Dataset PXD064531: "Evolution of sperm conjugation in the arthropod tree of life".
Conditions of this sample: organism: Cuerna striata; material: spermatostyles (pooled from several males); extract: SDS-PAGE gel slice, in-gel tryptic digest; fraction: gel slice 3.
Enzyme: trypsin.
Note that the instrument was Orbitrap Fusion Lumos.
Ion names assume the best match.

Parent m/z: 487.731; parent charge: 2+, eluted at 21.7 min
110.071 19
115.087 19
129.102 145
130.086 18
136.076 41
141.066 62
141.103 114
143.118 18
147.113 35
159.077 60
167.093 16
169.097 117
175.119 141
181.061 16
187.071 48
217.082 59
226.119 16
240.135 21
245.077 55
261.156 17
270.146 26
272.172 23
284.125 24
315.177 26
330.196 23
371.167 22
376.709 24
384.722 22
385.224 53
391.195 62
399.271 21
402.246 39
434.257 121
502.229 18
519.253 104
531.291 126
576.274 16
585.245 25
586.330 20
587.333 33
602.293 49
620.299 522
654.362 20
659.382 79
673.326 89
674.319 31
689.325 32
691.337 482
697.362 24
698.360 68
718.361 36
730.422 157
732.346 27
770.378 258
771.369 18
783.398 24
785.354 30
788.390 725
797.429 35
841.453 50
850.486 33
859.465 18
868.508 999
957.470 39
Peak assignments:
788.390  y7
620.299  y5
691.337  y6
770.378  y7-18
175.119  y1
169.097  int PA
141.103  int PA-28
519.253  y4
673.326  y6-18
391.195  y3
159.077  a2
217.082  int TD
602.293  y5-18
187.071  b2
270.146  int PAT
284.125  b3
502.229  y4-17
771.369  y7-17
Proposed peptides: {"ADPATQTDR": 0.99}
Mods: none; Molecular formula: C38H63N13O17; Monoisotopic mass: 973.4465 Da; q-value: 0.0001; Neutral mass: 973.447 Da